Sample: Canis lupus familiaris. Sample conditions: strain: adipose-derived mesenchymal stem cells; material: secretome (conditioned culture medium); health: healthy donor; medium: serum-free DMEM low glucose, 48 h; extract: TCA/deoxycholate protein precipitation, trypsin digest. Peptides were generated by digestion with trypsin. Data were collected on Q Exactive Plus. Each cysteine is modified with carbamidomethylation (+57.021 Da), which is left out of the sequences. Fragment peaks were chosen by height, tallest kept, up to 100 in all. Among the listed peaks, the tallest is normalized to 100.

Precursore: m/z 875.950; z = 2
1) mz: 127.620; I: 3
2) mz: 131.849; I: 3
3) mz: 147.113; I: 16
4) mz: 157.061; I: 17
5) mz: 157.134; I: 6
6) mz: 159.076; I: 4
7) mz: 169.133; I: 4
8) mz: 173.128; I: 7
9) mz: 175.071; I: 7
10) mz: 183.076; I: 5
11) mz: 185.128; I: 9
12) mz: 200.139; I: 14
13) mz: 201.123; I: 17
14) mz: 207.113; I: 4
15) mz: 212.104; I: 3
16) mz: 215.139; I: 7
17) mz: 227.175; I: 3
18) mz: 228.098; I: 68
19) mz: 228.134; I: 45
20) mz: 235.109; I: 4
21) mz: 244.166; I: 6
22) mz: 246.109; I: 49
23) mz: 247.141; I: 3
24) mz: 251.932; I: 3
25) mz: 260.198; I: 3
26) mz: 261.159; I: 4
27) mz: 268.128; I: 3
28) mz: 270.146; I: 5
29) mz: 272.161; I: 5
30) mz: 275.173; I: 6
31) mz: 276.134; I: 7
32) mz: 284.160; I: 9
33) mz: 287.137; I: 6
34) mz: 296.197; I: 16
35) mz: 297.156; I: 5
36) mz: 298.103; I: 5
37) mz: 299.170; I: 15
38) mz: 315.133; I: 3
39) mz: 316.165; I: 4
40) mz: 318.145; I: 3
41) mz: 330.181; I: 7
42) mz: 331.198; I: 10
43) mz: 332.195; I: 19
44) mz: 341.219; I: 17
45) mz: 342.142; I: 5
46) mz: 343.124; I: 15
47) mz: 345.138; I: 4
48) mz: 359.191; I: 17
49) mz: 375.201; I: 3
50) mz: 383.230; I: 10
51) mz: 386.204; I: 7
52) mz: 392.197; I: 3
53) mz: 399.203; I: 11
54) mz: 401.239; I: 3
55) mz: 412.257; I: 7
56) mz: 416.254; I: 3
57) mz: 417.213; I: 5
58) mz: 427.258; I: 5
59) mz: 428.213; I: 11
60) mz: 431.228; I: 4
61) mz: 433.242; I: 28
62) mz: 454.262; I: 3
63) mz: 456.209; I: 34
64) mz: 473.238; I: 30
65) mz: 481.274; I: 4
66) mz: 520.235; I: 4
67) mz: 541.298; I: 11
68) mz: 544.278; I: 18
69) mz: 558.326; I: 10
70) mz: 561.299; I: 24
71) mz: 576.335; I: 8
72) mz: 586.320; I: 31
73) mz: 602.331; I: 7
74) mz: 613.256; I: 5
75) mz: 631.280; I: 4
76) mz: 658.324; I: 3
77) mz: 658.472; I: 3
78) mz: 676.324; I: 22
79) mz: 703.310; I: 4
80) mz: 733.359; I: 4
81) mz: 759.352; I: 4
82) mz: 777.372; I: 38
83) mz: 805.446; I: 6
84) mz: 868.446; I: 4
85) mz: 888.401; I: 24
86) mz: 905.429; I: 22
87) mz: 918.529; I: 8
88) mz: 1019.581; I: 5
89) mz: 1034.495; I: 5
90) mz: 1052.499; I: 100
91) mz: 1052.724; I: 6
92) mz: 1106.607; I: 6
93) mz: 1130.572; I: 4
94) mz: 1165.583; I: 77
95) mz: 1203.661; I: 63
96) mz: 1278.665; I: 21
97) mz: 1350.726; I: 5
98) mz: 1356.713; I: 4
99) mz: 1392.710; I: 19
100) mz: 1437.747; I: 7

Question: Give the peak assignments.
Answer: 147.11 [y1] | 275.17 [y2] | 332.20 [y3] | 433.24 [y4] | 561.30 [y5] | 676.32 [y6] | 777.37 [y7] | 905.43 [y8] | 1052.50 [y9] | 1165.58 [y10] | 1278.67 [y11] | 1392.71 [y12] | 175.07 [b2] | 246.11 [b3] | 359.19 [b4] | 473.24 [b5] | 586.32 [b6] | 544.28 [y5-NH3] | 658.32 [y6-H2O] | 888.40 [y8-NH3] | 1034.50 [y9-H2O] | 157.06 [b2-H2O] | 228.10 [b3-H2O] | 456.21 [b5-NH3] | 331.20 [a4] | 558.33 [a6] | 157.13 [int AL-CO] | 159.08 [int SA] | 185.13 [int AL] | 200.14 [int LN-CO] | 227.18 [int II] | 228.13 [int LN] | 261.16 [int IF] | 272.16 [int SAL] | 276.13 [int FQ] | 287.14 [int QTG] | 299.17 [int ALN] | 341.22 [int LNI] | 345.14 [int QTD] | 386.20 [int SALN] | 412.26 [int ALNI]

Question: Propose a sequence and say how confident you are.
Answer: SSALNIIFQTDQTGQK (99%)